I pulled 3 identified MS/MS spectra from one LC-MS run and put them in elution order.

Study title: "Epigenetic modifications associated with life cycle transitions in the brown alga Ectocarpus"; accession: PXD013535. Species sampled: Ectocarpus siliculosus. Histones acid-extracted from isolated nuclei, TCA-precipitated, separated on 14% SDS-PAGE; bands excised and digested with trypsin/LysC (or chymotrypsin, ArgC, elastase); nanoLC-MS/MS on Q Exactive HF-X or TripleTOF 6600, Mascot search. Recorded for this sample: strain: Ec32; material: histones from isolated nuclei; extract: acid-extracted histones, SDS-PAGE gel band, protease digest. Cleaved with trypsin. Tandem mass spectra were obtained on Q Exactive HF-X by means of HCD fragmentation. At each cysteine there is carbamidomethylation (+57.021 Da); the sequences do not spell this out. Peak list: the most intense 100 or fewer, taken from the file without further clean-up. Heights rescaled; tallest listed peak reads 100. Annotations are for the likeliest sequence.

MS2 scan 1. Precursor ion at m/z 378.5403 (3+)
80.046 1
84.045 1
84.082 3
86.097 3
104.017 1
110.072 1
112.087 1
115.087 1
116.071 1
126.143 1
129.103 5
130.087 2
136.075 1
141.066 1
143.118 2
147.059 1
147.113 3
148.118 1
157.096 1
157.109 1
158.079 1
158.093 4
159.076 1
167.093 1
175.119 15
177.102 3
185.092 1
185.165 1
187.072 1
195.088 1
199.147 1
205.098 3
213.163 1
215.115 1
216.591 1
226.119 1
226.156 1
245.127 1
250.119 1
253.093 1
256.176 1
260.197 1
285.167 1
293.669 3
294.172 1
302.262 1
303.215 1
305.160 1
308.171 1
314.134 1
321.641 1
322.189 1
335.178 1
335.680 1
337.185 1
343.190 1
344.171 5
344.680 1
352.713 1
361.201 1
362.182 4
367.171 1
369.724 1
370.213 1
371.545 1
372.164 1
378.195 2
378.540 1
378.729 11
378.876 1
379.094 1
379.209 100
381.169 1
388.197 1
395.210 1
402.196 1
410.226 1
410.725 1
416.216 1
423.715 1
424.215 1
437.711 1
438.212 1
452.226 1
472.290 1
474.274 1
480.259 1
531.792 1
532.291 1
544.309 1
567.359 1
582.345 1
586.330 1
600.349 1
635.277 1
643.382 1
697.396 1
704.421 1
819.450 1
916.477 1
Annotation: 147.113 y1 +K | 260.197 y2 +L | 567.359 y5 +GHL | 704.421 y6 +H | 352.713 y6(2+) | 819.450 y7 +D | 410.226 y7(2+) | 474.274 y8(2+) +K | 531.792 y9(2+) +D | 187.072 b2 +AD | 381.169 b7(2+) | 437.711 b8(2+) +L | 129.103 y1-H2O | 130.087 y1-NH3 | 372.164 b7-H2O(2+) | 159.076 a2 | 378.540 precursor(3+) | 84.082 imm(K-NH3) | 86.097 imm(L/I) | 110.072 imm(H) | 148.118 y1 M+1 | 378.876 precursor(3+) M+1 | 410.725 y7(2+) M+1 | 438.212 b8(2+) M+1 | 532.291 y9(2+) M+1
Candidates:
  ADKDHGHLLK (prob. 99%)
Formula: C49H80N16O15
Source protein: Serine/threonine-protein phosphatase (PP, D8LS29)
Taxon: Ectocarpus siliculosus

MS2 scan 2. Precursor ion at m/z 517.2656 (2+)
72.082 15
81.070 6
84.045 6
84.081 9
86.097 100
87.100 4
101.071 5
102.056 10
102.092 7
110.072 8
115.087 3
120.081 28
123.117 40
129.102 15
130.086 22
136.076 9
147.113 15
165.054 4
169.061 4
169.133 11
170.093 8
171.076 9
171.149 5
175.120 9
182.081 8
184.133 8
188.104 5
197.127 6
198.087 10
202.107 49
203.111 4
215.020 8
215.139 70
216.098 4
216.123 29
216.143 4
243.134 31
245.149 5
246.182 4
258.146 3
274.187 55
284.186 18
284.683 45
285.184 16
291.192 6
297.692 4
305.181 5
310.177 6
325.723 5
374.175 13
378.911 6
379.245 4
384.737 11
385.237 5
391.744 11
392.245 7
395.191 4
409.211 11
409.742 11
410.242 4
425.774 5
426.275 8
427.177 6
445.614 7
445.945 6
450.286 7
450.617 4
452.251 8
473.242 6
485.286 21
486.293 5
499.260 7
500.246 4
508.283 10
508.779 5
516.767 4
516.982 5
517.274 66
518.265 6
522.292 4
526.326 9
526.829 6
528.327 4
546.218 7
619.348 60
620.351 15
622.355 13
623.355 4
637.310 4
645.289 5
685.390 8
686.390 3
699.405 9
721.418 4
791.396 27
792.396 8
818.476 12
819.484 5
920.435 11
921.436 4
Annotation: 147.113 y1 +K | 246.182 y2 +V | 409.211 y3 +M[Dioxidation] | 522.292 y4 +L | 619.348 y5 +P | 310.177 y5(2+) | 791.396 y7 +GD | 920.435 y8 +E | 243.134 b2 +LE | 129.102 y1-H2O | 130.086 y1-NH3 | 215.139 a2 | 374.175 internal PLM[Dioxidation] | 473.242 internal PLM[Dioxidation]V | 72.082 imm(V) | 84.045 imm(E-H2O) | 84.081 imm(K-NH3) | 86.097 imm(L/I) | 102.056 imm(E) | 87.100 imm(L/I) M+1 | 216.143 a2 M+1 | 620.351 y5 M+1 | 792.396 y7 M+1 | 921.436 y8 M+1
Candidates:
  LEGDPLM[Dioxidation]VK (prob. 90%)
Formula: C44H76N10O16S
Source protein: Ribulose bisphosphate carboxylase large chain (rbcL, P24313)
Taxon: Ectocarpus siliculosus

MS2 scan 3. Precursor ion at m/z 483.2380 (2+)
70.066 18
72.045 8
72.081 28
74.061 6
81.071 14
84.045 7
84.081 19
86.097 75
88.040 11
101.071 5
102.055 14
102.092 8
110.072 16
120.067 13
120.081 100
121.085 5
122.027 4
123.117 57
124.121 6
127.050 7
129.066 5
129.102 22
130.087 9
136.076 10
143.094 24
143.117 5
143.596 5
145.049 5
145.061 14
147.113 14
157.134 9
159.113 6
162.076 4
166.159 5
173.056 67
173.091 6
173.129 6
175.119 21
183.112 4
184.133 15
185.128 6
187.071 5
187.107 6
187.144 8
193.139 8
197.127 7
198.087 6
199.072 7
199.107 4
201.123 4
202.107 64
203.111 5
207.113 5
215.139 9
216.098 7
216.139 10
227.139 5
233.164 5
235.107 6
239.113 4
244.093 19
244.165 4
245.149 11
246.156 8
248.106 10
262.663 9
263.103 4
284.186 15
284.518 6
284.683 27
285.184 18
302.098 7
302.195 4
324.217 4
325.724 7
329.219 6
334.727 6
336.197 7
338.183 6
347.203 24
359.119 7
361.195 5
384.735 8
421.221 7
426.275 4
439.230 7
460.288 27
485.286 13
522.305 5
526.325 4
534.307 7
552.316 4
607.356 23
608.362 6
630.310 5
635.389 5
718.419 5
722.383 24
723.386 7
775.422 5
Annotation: 175.119 y1 +R | 246.156 y2 +A | 347.203 y3 +T | 460.288 y4 +L | 607.356 y5 +F | 722.383 y6 +D | 173.056 b2 +N[Deamidated]G | 244.093 b3 +A | 359.119 b4 +D | 88.040 a1 | 145.061 a2 | 216.098 a3 | 74.061 imm(T) | 86.097 imm(L/I) | 120.081 imm(F) | 121.085 imm(F) M+1 | 608.362 y5 M+1 | 723.386 y6 M+1
Candidates:
  N[Deamidated]GADFLTAR (prob. 98%)
Formula: C41H64N12O15
Source protein: Uncharacterized protein (Esi_0099_0098, D8LUC9)
Taxon: Ectocarpus siliculosus